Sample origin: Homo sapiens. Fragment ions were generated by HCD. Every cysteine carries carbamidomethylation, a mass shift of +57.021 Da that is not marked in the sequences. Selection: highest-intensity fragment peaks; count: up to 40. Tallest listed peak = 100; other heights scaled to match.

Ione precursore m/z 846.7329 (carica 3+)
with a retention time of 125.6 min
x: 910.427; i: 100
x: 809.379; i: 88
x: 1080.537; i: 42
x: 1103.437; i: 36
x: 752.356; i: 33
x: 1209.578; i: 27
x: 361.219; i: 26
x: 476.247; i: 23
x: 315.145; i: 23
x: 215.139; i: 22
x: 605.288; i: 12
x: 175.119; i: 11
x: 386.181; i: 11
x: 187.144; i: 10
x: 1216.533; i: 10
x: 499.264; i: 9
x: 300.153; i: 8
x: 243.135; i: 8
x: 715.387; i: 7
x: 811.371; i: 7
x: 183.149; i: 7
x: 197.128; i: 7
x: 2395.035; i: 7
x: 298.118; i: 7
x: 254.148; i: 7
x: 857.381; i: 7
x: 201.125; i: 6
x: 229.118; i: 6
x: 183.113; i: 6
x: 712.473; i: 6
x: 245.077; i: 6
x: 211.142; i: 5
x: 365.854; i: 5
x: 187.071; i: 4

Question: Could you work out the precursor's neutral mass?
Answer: It is 2537.177 Da, since (m/z − 1.00728) × 3 gives that value.

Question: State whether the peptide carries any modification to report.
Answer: No reportable modification.

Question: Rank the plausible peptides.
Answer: WQALDENMDLLEGITGFEDSVR 99%

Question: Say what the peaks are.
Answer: 175.119 = y1, 187.071 = int(EG), 187.144 = int(IT-CO), 197.128 = int(IT-H2O), 201.125 = int(LD-CO), 215.139 = int(IT), 229.118 = int(LD), 243.135 = int(LE), 245.077 = int(DE), 298.118 = b2-NH3, 300.153 = int(ALD), 315.145 = b2, 361.219 = y3, 386.181 = b3, 476.247 = y4, 499.264 = b4, 605.288 = y5, 752.356 = y6, 809.379 = y7, 857.381 = b7, 910.427 = y8, 1080.537 = y10, 1103.437 = b9, 1209.578 = y11, 1216.533 = b10

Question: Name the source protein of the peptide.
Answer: Eukaryotic translation initiation factor 3 subunit K (EIF3K, Q9UBQ5), residues 118 to 139.

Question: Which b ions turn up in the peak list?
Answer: b2, b3, b4, b7, b9 and b10.

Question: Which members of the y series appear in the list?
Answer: y1, y3, y4, y5, y6, y7, y8, y10 and y11.